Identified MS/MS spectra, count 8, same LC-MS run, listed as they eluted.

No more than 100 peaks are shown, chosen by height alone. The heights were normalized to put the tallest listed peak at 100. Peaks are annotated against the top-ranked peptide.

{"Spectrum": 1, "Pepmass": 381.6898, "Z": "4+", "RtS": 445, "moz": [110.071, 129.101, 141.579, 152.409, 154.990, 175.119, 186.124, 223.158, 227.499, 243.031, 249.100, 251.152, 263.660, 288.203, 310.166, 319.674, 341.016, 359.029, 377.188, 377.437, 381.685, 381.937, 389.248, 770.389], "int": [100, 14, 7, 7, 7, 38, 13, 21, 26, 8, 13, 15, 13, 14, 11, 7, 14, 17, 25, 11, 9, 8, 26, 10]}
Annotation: 110.071 -> imm(H), 175.119 -> y1, 186.124 -> y3-H2O++, 223.158 -> a2, 251.152 -> b2, 263.660 -> y4++, 288.203 -> y2, 377.188 -> prec-H2O++++, 377.437 -> prec-NH3++++, 389.248 -> y3, 770.389 -> y6
Rank 1: HIQSC[+57.0215]KDEHTLR, probability 99%
Mods: carbamidomethylation on C5; Cleavages seen: 6 of 11

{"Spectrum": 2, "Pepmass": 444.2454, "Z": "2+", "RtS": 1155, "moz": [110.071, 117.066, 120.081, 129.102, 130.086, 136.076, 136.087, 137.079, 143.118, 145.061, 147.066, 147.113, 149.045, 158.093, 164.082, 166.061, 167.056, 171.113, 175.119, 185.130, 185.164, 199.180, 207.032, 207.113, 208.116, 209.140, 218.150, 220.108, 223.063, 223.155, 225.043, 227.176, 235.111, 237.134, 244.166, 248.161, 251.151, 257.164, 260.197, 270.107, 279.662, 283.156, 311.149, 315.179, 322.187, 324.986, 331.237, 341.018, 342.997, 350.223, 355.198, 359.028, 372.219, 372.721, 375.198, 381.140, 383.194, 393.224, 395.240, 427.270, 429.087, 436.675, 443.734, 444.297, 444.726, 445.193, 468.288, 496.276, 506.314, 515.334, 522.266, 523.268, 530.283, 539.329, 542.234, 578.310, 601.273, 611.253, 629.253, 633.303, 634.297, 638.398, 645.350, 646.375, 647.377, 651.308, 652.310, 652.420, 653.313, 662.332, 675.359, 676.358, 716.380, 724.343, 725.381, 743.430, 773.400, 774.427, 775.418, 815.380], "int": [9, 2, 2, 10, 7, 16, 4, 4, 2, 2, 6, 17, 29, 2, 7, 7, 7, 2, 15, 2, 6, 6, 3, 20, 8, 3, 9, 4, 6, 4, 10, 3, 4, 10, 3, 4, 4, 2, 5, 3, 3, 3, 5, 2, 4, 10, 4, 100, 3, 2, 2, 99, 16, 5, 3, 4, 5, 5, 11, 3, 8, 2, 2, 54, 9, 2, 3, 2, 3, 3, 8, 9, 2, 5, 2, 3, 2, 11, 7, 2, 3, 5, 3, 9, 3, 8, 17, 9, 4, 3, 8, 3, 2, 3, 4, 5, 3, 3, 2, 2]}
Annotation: 117.066 -> a2, 129.102 -> y1-H2O, 130.086 -> y1-NH3, 145.061 -> b2, 147.113 -> y1, 248.161 -> y2, 315.179 -> y6-NH3++, 372.219 -> y7++, 372.721 -> y7++ 13C, 646.375 -> y6, 647.377 -> y6 13C, 743.430 -> y7
Rank 1: GSPGDLITK, probability 90%
Mods: none; Cleavages seen: 4 of 8

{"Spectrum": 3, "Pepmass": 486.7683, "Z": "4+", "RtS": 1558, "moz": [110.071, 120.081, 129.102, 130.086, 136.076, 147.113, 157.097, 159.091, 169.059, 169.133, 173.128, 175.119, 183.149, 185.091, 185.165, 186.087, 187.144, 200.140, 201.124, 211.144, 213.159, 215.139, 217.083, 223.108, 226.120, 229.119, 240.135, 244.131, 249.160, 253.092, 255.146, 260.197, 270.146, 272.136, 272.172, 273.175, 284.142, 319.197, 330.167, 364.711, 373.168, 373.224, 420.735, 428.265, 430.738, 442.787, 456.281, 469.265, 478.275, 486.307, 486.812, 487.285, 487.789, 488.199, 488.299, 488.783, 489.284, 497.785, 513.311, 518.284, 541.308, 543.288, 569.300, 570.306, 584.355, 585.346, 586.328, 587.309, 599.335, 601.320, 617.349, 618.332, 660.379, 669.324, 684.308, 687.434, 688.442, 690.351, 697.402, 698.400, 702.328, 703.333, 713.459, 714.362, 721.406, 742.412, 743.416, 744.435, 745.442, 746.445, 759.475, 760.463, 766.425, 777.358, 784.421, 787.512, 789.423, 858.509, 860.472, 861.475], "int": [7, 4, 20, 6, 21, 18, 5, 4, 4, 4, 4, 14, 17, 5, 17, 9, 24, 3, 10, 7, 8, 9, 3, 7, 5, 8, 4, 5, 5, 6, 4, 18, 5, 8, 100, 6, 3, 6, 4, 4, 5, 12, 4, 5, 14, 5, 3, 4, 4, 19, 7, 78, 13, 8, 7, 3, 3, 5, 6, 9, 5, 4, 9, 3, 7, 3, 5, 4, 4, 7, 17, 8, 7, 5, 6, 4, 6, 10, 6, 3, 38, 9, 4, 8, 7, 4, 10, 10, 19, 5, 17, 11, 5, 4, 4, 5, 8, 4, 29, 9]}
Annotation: 129.102 -> y1-H2O, 130.086 -> y1-NH3, 136.076 -> imm(Y), 147.113 -> y1, 200.140 -> y2-H2O, 201.124 -> y2-NH3, 272.136 -> b2, 319.197 -> y3, 488.783 -> b9-H2O++, 489.284 -> b9-H2O++ 13C, 497.785 -> b9++, 541.308 -> a5, 569.300 -> b5, 570.306 -> b5 13C, 601.320 -> y6, 697.402 -> b6, 698.400 -> b6 13C
Rank 1: RDPSLKPLSVSYNPATAK, probability 90%
Mods: none; Cleavages seen: 7 of 17

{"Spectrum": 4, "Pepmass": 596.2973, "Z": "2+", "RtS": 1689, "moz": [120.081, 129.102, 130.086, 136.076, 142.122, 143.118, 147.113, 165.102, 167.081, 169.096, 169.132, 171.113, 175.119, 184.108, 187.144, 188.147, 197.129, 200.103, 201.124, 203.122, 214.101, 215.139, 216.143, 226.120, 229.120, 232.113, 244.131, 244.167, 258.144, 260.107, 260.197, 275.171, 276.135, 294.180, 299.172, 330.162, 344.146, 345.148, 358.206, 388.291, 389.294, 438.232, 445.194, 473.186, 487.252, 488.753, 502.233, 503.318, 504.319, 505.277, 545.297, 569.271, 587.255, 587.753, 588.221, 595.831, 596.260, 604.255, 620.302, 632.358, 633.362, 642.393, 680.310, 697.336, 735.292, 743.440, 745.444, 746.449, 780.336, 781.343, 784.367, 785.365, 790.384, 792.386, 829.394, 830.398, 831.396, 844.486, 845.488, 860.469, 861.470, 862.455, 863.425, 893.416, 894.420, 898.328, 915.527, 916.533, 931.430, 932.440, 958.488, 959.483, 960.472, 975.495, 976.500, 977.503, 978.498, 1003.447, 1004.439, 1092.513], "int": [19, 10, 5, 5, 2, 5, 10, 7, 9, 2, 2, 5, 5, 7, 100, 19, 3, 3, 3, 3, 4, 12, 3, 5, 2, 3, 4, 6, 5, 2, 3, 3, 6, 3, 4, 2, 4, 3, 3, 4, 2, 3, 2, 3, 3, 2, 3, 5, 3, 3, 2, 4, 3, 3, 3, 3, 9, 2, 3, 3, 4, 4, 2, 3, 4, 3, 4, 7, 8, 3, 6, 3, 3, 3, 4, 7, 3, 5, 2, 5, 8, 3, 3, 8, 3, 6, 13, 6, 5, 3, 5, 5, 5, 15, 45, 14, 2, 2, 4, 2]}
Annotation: 120.081 -> imm(F), 129.102 -> y1-H2O, 130.086 -> y1-NH3, 143.118 -> a2, 147.113 -> y1, 171.113 -> b2, 244.167 -> y2, 299.172 -> b3, 358.206 -> y3, 502.233 -> y8-H2O++, 505.277 -> y4, 620.302 -> y5, 780.336 -> y6, 781.343 -> y6 13C, 893.416 -> y7, 894.420 -> y7 13C, 1004.439 -> y8-NH3, 1092.513 -> y9
Rank 1: VAQLC[+57.0215]DFNPK, probability 99%
Mods: carbamidomethylation on C5; Cleavages seen: 9 of 9
Likely also present: TIDDLEDKLK/2 at m/z 595.32, with 215.139 -> b2, 260.197 -> y2, 388.291 -> y3, 445.194 -> b4, 503.318 -> y4, 632.358 -> y5, 745.444 -> y6, 860.469 -> y7, 975.495 -> y8

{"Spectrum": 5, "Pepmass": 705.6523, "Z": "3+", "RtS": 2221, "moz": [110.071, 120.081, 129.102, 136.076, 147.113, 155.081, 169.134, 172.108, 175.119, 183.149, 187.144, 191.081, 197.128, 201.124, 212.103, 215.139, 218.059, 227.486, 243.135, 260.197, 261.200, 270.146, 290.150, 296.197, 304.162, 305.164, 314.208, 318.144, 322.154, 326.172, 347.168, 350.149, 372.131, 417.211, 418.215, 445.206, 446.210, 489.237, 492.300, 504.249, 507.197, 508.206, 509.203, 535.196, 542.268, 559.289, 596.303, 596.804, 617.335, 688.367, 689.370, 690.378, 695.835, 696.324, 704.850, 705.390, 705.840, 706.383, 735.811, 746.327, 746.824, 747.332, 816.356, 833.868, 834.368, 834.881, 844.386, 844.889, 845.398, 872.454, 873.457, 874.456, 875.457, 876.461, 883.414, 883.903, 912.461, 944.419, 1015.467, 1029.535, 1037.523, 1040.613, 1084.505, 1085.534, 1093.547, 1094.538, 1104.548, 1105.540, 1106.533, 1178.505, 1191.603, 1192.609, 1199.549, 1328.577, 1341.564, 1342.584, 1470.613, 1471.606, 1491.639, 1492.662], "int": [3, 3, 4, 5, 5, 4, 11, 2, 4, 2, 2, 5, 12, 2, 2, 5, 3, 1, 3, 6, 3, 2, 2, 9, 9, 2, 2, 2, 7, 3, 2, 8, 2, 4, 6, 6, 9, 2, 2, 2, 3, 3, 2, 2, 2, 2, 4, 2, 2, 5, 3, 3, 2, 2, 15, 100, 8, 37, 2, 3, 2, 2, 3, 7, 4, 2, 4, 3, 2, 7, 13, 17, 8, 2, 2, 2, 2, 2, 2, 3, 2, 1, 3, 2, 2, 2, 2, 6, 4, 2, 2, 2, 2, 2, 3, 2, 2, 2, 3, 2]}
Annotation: 129.102 -> y1-H2O, 136.076 -> imm(Y), 147.113 -> y1, 322.154 -> a2, 350.149 -> b2, 735.811 -> y11++, 833.868 -> y13++, 834.368 -> y13++ 13C, 883.414 -> y14++, 1178.505 -> y9, 1341.564 -> y10, 1470.613 -> y11, 1471.606 -> y11 13C
Rank 1: YWVPVEYEEEEKEEEK, probability 90%
Mods: none; Cleavages seen: 6 of 15
Likely also present: ITVIPVYEDGDGTHLTGNGR/3 at m/z 705.36, with 175.119 -> y1, 215.139 -> b2, 314.208 -> b3, 504.249 -> y5, 617.335 -> y6, 912.461 -> y9, 1328.577 -> y13, 1491.639 -> y14

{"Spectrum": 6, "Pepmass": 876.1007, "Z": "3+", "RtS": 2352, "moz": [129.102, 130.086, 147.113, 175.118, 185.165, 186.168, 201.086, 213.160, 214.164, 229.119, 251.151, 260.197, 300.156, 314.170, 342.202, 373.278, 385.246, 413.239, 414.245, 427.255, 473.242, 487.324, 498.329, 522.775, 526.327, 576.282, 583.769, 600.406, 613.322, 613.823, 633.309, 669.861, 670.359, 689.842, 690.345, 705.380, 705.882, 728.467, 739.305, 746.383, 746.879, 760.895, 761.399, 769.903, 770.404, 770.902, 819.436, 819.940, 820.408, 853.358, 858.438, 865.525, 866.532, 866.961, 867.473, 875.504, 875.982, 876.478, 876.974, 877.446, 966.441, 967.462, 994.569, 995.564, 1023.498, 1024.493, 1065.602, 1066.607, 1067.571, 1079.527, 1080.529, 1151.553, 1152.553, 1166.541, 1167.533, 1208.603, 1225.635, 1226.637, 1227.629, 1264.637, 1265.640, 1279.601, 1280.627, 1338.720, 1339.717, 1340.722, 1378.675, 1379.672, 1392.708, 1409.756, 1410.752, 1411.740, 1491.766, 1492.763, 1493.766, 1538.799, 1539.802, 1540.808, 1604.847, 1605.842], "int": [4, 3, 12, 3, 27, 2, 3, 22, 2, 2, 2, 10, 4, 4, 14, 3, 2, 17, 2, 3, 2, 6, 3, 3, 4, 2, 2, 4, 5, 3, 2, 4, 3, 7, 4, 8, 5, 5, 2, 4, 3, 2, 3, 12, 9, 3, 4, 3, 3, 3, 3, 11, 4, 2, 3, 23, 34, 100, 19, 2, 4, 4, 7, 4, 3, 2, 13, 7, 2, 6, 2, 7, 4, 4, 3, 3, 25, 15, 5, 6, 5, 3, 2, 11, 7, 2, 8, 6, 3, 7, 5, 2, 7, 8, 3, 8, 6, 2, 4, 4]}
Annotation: 129.102 -> y1-H2O, 130.086 -> y1-NH3, 147.113 -> y1, 251.151 -> b2, 473.242 -> b8++, 522.775 -> b9++, 689.842 -> y14-H2O++, 690.345 -> y14-H2O++ 13C, 820.408 -> y8, 967.462 -> y9, 1378.675 -> y14-H2O, 1379.672 -> y14-H2O 13C
Rank 1: LHDEIHTVVVSSSGPTFSVEVDGSK, probability 90%
Mods: none; Cleavages seen: 6 of 24
Likely also present: LVEALC[+57.0215]AEHQINLIK/2 at m/z 875.98, with 213.160 -> b2, 260.197 -> y2, 342.202 -> b3, 373.278 -> y3, 413.239 -> b4, 487.324 -> y4, 526.327 -> b5, 600.406 -> y5, 728.467 -> y6, 865.525 -> y7, 994.569 -> y8, 1023.498 -> b9, 1065.602 -> y9, 1151.553 -> b10, 1225.635 -> y10, 1264.637 -> b11, 1338.720 -> y11, 1409.756 -> y12, 1491.766 -> b13, 1538.799 -> y13, 1604.847 -> b14

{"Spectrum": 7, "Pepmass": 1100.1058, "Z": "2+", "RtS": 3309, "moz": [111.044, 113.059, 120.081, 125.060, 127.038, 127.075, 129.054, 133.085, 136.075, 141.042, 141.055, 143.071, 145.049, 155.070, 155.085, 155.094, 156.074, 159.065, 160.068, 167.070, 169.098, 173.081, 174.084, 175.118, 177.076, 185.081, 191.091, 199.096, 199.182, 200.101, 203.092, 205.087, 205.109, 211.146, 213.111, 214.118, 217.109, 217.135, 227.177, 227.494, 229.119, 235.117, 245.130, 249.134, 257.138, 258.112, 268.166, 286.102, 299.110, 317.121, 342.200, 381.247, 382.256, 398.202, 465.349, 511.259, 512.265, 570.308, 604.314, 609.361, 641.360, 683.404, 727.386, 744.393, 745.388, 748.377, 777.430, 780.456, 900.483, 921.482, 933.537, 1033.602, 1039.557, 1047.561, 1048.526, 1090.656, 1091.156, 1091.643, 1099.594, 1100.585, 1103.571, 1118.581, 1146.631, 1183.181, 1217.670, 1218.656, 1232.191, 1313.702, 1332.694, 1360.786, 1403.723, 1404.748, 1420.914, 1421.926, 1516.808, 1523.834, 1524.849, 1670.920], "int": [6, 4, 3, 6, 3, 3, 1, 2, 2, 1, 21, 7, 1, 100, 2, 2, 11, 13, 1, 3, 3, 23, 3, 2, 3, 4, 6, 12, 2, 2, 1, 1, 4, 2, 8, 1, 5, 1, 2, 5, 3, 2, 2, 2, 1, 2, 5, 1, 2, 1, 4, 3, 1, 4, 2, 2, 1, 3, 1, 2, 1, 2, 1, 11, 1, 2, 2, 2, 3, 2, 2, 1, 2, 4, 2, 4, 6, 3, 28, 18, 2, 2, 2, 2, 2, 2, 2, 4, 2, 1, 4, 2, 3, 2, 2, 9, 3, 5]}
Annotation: 120.081 -> imm(F), 175.118 -> y1, 229.119 -> b2, 342.200 -> b3, 570.308 -> b5, 683.404 -> b6, 727.386 -> y7-NH3, 744.393 -> y7, 900.483 -> y9, 1033.602 -> y20-H2O++, 1039.557 -> b10, 1047.561 -> y10, 1217.670 -> y12, 1332.694 -> y13, 1403.723 -> y14, 1516.808 -> y15
Rank 1: DLLLDLIADGLFGVPSVNTAR, probability 90%
Mods: none; Cleavages seen: 12 of 20

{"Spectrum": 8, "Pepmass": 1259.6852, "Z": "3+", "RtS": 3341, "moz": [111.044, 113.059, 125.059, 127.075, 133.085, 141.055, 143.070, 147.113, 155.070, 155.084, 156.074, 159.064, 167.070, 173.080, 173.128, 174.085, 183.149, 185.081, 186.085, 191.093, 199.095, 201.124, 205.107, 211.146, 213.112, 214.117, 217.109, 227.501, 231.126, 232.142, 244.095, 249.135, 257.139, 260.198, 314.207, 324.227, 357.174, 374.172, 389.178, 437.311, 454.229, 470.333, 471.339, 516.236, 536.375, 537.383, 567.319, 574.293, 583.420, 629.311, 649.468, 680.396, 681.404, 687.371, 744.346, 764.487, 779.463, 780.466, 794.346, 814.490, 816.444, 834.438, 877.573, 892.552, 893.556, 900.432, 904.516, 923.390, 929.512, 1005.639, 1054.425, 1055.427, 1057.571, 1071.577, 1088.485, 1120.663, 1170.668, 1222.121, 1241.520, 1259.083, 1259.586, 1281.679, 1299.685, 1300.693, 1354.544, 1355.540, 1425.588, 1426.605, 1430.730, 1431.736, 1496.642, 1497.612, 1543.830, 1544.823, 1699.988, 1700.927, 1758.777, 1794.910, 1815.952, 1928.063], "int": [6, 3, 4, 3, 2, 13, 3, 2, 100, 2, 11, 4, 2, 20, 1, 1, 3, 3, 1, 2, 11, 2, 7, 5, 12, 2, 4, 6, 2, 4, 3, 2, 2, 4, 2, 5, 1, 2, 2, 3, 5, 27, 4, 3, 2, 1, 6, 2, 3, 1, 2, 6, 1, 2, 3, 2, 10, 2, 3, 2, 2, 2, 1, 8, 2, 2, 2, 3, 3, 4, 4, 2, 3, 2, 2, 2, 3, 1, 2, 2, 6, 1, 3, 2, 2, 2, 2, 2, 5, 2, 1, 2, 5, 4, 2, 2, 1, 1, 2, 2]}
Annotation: 147.113 -> y1, 244.095 -> b2, 260.198 -> y2, 324.227 -> int. PII, 374.172 -> int. LME, 437.311 -> int. PIIL, 454.229 -> b4, 470.333 -> y4, 471.339 -> y4 13C, 567.319 -> b5, 583.420 -> y5, 629.311 -> int. PMMGVL, 649.468 -> int. PIILVL, 680.396 -> b6, 681.404 -> b6 13C, 779.463 -> b7, 780.466 -> b7 13C, 814.490 -> y7, 892.552 -> b8, 893.556 -> b8 13C, 929.512 -> y8, 1005.639 -> b9, 1057.571 -> y9, 1120.663 -> b10, 1170.668 -> y10, 1222.121 -> y22++, 1281.679 -> y11-H2O, 1299.685 -> y11, 1300.693 -> y11 13C, 1430.730 -> y12, 1431.736 -> y12 13C, 1543.830 -> y13, 1544.823 -> y13 13C, 1928.063 -> y17
Rank 1: DQPIILVLLDITPMMGVLDGVLMELQDC[+57.0215]ALPLLK, probability 99%
Mods: carbamidomethylation on C28; Cleavages seen: 21 of 33

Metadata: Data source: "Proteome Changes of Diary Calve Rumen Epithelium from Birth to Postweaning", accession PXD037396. In terms of species, the sample is from Bos taurus. The study follows how the rumen epithelium of dairy calves changes in protein make-up from birth to after weaning. Male Holstein calves were sampled at day 0, 30, 60 and 90 of age, five per age. Their rumen epithelium was profiled by label-free shotgun proteomics. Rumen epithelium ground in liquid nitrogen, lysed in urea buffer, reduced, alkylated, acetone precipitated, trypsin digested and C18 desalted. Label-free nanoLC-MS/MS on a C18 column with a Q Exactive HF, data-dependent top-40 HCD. Experimental condition: strain: Holstein; material: rumen epithelium. Digested with trypsin. Acquisition details: instrument Q Exactive HF, fragmentation HCD.